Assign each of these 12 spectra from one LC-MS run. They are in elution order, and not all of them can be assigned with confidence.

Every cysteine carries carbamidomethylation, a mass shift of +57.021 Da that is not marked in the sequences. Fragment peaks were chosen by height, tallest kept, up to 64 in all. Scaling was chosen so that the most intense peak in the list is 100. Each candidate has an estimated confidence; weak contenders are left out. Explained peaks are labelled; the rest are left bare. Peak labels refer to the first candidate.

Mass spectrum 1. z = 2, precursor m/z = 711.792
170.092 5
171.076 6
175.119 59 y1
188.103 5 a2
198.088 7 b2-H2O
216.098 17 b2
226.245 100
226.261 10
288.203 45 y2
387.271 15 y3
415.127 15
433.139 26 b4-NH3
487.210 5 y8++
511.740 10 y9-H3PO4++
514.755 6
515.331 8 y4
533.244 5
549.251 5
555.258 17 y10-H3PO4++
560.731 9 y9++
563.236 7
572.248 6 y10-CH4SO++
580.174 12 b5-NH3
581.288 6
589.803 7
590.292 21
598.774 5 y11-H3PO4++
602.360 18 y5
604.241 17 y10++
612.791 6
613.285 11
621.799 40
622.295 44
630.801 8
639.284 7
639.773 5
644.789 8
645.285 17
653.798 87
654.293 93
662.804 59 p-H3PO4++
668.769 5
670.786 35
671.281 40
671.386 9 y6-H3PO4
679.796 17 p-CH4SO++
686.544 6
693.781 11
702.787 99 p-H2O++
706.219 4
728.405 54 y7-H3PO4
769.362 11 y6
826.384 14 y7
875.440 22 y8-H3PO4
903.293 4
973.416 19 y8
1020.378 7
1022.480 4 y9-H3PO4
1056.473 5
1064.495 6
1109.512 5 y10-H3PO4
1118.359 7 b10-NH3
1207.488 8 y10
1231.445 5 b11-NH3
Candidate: QSSM[+15.9949]M[+15.9949]GS[+79.9663]SQVIR
Match probability: 0.95
Elemental formula: C51H92N17O24PS2; Backbone bonds with an ion: 10 of 11

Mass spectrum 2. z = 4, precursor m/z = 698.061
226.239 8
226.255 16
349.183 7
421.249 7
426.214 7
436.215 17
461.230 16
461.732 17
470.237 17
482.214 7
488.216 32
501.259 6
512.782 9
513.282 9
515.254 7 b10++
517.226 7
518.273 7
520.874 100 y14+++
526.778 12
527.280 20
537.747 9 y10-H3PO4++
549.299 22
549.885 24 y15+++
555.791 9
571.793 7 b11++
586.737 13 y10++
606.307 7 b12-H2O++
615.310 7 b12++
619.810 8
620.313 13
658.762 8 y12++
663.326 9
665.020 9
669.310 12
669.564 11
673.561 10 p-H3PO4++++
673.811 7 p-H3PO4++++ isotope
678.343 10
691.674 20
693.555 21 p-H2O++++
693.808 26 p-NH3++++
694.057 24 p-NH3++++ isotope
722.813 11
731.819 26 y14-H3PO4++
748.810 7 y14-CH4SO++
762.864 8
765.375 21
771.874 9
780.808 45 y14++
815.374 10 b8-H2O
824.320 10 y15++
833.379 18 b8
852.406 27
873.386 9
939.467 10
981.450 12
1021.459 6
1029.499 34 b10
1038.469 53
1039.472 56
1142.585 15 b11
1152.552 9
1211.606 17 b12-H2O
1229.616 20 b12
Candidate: TATSFHSTPVLSPM[+15.9949]GSPPHSHSS[+79.9663]MGR
Match probability: 0.20
Other possibilities: TATSFHSTPVLSPM[+15.9949]GSPPHSHS[+79.9663]SMGR (confidence 0.20); TATSFHSTPVLSPM[+15.9949]GSPPHS[+79.9663]HSSMGR (confidence 0.15)
Localization is not certain.

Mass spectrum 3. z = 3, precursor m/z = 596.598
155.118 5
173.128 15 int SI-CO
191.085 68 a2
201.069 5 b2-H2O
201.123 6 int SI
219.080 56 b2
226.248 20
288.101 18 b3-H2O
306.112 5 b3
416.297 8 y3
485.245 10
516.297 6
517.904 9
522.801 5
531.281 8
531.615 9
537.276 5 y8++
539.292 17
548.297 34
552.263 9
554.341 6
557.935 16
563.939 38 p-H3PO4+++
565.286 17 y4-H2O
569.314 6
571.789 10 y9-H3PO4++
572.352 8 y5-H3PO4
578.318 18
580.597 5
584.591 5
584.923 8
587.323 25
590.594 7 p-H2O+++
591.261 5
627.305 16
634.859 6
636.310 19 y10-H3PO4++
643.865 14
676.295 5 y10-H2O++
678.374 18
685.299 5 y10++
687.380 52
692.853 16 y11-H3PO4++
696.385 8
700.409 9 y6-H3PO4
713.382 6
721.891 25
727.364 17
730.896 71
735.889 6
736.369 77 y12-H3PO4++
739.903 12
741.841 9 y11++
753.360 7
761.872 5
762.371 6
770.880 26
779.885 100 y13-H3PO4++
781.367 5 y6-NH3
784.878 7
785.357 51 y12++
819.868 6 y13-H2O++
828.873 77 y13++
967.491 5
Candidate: MSSIES[+79.9663]FKQSS[+79.9663]LRK
Match probability: 0.60
Other possibilities: MSSIES[+79.9663]FKQS[+79.9663]SLRK (confidence 0.35)
Localization is not certain.

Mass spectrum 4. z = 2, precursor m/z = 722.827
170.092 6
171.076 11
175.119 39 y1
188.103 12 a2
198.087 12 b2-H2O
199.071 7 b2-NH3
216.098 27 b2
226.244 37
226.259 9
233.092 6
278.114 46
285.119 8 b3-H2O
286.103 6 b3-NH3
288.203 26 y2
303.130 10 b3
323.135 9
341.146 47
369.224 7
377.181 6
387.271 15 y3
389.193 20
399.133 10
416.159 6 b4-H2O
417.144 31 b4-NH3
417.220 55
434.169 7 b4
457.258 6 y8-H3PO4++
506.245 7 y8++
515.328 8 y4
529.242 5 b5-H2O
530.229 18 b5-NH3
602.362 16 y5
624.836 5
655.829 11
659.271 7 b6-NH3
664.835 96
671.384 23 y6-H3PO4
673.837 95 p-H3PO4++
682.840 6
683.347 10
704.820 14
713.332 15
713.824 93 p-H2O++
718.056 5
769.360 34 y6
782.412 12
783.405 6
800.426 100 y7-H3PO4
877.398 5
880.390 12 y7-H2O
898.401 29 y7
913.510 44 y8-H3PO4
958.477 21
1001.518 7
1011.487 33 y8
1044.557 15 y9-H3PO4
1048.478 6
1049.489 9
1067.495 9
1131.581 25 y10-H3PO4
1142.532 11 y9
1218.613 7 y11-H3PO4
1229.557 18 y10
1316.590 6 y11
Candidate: QSSMLES[+79.9663]SQVIR
Match probability: 0.95
Elemental formula: C55H98N17O24PS; Backbone bonds with an ion: 11 of 11

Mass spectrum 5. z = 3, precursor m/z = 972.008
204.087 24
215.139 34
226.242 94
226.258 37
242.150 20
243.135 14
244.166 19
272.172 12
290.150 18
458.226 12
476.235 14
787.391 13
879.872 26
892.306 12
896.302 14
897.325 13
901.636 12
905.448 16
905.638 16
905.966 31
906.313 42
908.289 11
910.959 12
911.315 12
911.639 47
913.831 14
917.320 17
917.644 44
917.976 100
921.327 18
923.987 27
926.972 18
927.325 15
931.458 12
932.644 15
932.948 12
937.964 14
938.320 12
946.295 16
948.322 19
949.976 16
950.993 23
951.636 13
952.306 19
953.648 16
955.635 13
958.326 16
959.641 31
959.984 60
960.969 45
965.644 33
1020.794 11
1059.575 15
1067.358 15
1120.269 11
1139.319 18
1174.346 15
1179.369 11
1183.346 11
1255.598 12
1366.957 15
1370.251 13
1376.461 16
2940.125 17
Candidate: unknown

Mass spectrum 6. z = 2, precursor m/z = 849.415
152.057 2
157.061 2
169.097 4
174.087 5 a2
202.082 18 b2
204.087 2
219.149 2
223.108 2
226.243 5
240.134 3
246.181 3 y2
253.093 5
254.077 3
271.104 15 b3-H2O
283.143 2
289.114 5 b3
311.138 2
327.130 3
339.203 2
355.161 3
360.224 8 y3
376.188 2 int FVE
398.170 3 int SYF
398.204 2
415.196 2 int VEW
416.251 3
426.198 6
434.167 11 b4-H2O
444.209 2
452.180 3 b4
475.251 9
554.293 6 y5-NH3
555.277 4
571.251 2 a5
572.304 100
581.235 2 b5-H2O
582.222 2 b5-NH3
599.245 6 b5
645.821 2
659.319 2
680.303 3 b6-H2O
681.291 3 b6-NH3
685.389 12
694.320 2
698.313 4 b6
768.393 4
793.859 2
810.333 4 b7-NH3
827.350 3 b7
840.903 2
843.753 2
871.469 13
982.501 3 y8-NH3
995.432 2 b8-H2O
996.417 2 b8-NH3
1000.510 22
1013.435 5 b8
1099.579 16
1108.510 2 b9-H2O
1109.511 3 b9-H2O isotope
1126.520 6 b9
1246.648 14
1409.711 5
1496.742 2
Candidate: NSSYFVEWIPNNVK picked at isotope +1
Match probability: 0.90
Elemental formula: C79H113N19O23; Backbone bonds with an ion: 10 of 13

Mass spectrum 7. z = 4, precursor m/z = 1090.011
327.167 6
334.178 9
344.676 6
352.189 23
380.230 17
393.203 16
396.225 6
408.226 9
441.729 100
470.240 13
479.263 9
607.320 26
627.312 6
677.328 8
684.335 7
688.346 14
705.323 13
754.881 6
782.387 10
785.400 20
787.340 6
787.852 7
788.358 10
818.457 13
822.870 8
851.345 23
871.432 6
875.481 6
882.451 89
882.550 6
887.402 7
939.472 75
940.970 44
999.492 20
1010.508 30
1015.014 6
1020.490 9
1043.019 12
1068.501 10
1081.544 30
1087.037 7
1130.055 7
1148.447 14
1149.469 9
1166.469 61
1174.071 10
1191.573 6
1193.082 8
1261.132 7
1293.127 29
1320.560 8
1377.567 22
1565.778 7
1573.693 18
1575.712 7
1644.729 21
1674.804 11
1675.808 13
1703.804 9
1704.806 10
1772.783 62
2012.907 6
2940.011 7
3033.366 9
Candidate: no reliable match

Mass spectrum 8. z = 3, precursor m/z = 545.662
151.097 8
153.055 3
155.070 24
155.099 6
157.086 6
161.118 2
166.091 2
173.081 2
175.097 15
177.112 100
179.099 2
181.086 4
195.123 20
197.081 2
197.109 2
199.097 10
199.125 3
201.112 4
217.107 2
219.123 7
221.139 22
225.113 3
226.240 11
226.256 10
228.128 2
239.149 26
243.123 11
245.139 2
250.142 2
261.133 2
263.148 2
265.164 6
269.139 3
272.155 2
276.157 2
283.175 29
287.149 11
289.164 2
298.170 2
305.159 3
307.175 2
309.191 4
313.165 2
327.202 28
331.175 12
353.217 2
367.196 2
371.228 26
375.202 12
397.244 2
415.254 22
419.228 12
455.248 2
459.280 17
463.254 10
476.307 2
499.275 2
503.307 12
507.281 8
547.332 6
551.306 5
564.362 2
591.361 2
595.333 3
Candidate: no confident match

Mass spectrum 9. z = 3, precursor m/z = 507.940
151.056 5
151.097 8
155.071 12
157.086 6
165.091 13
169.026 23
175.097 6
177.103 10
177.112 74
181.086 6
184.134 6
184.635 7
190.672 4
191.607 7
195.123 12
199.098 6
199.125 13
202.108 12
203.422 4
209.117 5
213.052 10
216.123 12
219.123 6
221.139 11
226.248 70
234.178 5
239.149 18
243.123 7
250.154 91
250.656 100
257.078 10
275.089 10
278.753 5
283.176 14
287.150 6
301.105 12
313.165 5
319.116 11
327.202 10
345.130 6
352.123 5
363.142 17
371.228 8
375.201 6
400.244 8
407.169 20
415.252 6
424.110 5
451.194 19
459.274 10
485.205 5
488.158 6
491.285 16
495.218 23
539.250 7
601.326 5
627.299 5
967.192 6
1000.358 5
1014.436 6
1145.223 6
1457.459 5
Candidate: unidentified

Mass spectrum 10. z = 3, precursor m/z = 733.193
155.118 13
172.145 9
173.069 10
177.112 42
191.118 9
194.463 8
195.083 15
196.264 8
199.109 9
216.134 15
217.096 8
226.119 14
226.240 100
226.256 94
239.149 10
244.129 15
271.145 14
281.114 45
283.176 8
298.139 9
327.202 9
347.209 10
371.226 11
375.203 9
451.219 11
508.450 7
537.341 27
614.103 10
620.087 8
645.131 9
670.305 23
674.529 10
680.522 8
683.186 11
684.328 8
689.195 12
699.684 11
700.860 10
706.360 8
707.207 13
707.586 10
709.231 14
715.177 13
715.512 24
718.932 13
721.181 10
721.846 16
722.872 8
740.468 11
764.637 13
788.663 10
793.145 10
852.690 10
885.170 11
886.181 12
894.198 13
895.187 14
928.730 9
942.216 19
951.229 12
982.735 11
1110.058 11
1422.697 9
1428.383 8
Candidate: no confident match

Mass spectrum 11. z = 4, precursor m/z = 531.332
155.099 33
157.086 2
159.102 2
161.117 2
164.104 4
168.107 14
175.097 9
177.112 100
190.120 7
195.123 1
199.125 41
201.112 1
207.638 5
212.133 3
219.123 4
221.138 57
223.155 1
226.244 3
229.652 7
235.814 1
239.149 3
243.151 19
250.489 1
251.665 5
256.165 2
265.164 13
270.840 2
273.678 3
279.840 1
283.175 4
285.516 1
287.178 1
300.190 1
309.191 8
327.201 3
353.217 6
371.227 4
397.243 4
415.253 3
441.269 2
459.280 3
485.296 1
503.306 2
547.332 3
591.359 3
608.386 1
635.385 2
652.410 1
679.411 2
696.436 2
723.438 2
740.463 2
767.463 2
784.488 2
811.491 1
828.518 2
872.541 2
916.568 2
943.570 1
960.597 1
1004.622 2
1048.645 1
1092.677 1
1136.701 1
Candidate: none found

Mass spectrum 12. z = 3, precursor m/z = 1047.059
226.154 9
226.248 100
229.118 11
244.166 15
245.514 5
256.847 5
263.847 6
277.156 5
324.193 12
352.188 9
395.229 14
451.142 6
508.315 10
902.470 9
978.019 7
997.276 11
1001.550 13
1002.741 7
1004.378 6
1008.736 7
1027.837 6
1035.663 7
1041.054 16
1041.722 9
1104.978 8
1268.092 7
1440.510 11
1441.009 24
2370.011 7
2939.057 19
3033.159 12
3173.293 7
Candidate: not identified

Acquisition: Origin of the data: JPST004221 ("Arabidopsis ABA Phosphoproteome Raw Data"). This sample is of Arabidopsis thaliana origin. Recorded for this sample: strain: Col-0; genotype: wild type; material: root; treatment: abscisic acid (ABA); dose: 50 µM; time: 0 min; extract: phosphopeptide enrichment (HAMMOC). Cleavage enzyme: trypsin. Spectra were recorded on Q Exactive using HCD fragmentation.